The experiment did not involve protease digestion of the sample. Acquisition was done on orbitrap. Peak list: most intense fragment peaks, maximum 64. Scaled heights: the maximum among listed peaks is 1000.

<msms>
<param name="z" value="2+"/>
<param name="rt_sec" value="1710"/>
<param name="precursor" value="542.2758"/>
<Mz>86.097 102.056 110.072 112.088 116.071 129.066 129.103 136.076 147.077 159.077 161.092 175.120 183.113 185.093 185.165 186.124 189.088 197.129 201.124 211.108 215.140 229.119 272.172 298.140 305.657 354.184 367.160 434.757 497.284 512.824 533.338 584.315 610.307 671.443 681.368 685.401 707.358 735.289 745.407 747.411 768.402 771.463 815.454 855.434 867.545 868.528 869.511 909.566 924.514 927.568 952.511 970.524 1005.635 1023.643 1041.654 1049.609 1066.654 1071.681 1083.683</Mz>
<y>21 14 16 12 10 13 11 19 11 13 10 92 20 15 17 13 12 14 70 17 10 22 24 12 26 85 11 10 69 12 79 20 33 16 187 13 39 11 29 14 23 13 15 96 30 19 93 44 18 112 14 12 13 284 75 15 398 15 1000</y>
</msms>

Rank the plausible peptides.
EVSSPSPPQR
ID confidence: 99%

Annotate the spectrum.
681.37 = y6; 855.43 = y8; 175.12 = y1; 201.12 = a2; 497.28 = y4; 768.40 = y7; 229.12 = b2; 584.32 = y5; 211.11 = b2-H2O; 102.06 = a1; 298.14 = b3-H2O; 112.09 = imm R-NH3

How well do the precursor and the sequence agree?
The theoretical value, m/z 542.2751, yields a relative error of +1.3 ppm.

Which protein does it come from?
Insulin-like growth factor 2 mRNA-binding protein 2 (IGF2BP2, Q9Y6M1), residues 159 to 168.

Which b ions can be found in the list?
b2.